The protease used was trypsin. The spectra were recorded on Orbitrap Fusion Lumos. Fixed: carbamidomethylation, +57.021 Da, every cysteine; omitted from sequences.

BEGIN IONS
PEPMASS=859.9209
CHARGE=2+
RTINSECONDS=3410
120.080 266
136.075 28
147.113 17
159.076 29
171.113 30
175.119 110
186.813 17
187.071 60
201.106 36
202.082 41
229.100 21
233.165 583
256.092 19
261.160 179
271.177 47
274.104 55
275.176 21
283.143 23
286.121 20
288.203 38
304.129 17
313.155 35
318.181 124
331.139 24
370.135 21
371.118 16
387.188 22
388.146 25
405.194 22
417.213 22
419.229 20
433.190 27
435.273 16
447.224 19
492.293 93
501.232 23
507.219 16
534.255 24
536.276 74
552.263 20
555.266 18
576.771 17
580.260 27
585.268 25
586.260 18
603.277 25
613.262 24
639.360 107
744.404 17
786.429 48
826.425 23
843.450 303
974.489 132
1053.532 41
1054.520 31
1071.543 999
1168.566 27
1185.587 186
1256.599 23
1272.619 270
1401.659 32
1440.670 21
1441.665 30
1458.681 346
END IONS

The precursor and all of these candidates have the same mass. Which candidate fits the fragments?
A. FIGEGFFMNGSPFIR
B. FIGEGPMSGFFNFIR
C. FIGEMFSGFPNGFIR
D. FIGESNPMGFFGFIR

D, which is FIGESNPMGFFGFIR.

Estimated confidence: 99%
Explained peaks:
immonium F: 120.080
int GE-28: 159.076
int IG: 171.113
y1: 175.119
int GE: 187.071
int PM-28: 201.106
int SN: 202.082
int PM: 229.100
a2: 233.165
int GES-18: 256.092
b2: 261.160
y2-17: 271.177
int GES: 274.104
int PMG: 286.121
y2: 288.203
b3: 318.181
int IGES: 387.188
int GESN: 388.146
a4: 419.229
int PMGF: 433.190
y3: 435.273
b4: 447.224
y4: 492.293
b5: 534.255
y9(2+): 536.276
int PMGFF: 580.260
y5: 639.360
y6: 786.429
y7-17: 826.425
y7: 843.450
y8: 974.489
y9-17: 1054.520
y9: 1071.543
y10-17: 1168.566
y10: 1185.587
y11: 1272.619
y12: 1401.659
y13-18: 1440.670
y13-17: 1441.665
y13: 1458.681